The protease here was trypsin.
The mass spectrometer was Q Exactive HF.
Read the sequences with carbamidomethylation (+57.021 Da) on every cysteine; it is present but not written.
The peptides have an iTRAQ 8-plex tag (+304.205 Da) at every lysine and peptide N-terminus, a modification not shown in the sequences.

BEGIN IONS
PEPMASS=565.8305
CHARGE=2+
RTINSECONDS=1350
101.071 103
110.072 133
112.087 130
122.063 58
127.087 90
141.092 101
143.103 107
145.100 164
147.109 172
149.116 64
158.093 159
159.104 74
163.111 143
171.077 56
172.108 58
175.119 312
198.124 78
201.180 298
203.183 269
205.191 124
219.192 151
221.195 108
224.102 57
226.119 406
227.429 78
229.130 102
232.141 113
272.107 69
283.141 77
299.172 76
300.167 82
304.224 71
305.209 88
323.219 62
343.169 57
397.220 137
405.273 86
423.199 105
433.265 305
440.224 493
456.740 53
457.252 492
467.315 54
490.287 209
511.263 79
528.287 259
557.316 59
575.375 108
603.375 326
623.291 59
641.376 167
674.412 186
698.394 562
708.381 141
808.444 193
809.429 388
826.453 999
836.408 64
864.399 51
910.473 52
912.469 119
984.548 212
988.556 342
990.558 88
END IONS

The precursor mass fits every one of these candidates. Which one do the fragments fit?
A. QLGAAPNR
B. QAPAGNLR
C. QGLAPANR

(C)
b and y ions that find a matching peak: 8 for A, 3 for B and 10 for C.

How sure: 95%
Annotated peaks: [(101.07, "imm. Q"), (112.09, "imm. R-NH3"), (158.09, "y1-NH3"), (175.12, "y1"), (229.13, "y4^2"), (283.14, "int PAN"), (343.17, "y3-NH3"), (405.27, "a1"), (433.27, "b1"), (440.22, "y4-NH3"), (457.25, "y4"), (490.29, "b2"), (511.26, "y5-NH3"), (528.29, "y5"), (557.32, "parent-NH3^2"), (575.38, "a3"), (603.38, "b3"), (641.38, "y6"), (674.41, "b4"), (698.39, "y7")]